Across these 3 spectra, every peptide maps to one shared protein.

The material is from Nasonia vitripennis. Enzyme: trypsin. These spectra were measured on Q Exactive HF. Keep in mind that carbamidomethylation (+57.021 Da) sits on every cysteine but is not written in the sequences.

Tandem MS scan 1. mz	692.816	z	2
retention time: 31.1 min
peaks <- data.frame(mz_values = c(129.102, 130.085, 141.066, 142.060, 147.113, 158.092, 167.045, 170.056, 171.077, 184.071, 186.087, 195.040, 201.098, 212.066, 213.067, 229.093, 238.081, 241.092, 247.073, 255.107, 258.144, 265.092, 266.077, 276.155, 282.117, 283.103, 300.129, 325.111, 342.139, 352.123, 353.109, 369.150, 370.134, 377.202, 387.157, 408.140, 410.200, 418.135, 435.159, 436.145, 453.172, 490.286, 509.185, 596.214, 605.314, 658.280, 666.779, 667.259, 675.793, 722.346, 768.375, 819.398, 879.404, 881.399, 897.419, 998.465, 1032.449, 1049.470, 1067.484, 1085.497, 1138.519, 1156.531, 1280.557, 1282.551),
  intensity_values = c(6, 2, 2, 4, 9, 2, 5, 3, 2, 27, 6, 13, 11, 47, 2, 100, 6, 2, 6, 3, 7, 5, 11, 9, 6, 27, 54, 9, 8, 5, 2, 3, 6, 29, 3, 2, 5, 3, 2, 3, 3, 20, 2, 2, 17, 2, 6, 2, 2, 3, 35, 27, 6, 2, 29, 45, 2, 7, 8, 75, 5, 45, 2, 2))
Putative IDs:
  NNASTEYDLTEK, almost certain, 99%
Annotation: 129.102 y1-H2O | 130.085 y1-NH3 | 147.113 y1 | 158.092 NA-CO internal | 186.087 NA internal | 201.098 a2 | 212.066 b2-NH3 | 213.067 b2-NH3 M+1 | 229.093 b2 | 258.144 y2-H2O | 276.155 y2 | 282.117 b3-H2O | 283.103 b3-NH3 | 300.129 b3 | 369.150 b4-H2O | 370.134 b4-NH3 | 377.202 y3 | 387.157 b4 | 408.140 EYD internal | 490.286 y4 | 509.185 TEYD internal | 605.314 y5 | 768.375 y6 | 879.404 y7-H2O | 897.419 y7 | 998.465 y8 | 1067.484 y9-H2O | 1085.497 y9 | 1138.519 y10-H2O | 1156.531 y10

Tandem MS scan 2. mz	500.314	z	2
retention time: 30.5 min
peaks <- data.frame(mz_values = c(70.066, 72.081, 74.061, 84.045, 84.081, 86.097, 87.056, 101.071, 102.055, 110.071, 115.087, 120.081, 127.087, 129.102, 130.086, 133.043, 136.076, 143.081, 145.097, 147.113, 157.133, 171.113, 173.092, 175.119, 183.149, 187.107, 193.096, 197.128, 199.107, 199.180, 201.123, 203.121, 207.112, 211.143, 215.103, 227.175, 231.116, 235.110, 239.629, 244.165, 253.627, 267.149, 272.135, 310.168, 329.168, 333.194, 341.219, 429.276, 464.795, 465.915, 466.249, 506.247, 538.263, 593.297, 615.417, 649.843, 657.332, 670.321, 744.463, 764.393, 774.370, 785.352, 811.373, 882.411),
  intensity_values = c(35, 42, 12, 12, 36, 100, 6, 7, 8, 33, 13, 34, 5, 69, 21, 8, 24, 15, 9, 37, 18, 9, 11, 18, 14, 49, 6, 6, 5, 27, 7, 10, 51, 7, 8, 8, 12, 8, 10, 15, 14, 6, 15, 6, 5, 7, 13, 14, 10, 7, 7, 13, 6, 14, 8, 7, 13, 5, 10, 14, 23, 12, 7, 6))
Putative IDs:
  AALEKINLK, almost certain, 99%
Annotation: 84.045 imm E-H2O | 84.081 imm K-NH3 | 86.097 imm L/I | 87.056 imm N | 102.055 imm E | 115.087 a2 | 129.102 y1-H2O | 130.086 y1-NH3 | 143.081 b2 | 147.113 y1 | 244.165 y4²⁺ | 341.219 INL internal | 429.276 y7²⁺ | 464.795 y8²⁺ | 615.417 y5 | 744.463 y6
Likely co-fragmented peptide: RDPHLACIAYER/3 at m/z 500.92, with 175.119 y1 | 272.135 b2 | 506.247 b4 | 538.263 y4 | 811.373 y6 | 882.411 y7

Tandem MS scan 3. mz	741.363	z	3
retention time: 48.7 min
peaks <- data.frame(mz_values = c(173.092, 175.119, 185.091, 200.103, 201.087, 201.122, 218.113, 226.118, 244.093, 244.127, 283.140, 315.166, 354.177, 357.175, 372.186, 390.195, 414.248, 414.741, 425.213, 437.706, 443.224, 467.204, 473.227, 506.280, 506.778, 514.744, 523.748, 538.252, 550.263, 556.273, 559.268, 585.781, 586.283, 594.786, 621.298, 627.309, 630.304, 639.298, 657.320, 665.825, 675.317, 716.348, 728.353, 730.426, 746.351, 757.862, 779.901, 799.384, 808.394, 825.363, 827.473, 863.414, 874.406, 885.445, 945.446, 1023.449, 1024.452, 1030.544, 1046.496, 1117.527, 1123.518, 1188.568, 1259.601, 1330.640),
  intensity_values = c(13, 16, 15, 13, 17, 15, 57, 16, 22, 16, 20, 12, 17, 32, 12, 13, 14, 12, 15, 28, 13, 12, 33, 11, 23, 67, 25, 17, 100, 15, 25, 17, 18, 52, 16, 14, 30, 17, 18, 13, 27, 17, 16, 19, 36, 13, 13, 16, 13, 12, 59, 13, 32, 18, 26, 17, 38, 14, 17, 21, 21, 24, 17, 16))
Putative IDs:
  M[+15.9949]REELAQATAAAATTTGAATAAQ, almost certain, 99%
Annotation: 173.092 AT internal | 200.103 y2-H2O | 201.087 y2-NH3 | 218.113 y2 | 226.118 ATA-H2O internal | 244.127 ATA internal | 315.166 ATAA internal | 372.186 y4-H2O | 390.195 y4 | 437.706 b7²⁺ | 443.224 y5-H2O | 473.227 b8²⁺ | 514.744 b9-H2O²⁺ | 523.748 b9²⁺ | 550.263 b10-H2O²⁺ | 559.268 b10²⁺ | 585.781 b11-H2O²⁺ | 586.283 b11-H2O²⁺ M+1 | 594.786 b11²⁺ | 621.298 b12-H2O²⁺ | 630.304 b12²⁺ | 665.825 b13²⁺ | 675.317 b5 | 716.348 b14²⁺ | 746.351 b6 | 757.862 b15-H2O²⁺ | 808.394 b16-H2O²⁺ | 874.406 b7 | 945.446 b8 | 1046.496 b9 | 1117.527 b10 | 1188.568 b11 | 1259.601 b12 | 1330.640 b13

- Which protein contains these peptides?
  60S ribosomal protein L3 (A0A7M7HF12).

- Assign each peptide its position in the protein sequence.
  NNASTEYDLTEK (288-299), AALEKINLK (345-353), MREELAQATAAAATTTGAATAAQ (384-406).

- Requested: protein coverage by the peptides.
  11% (44 of 406 residues).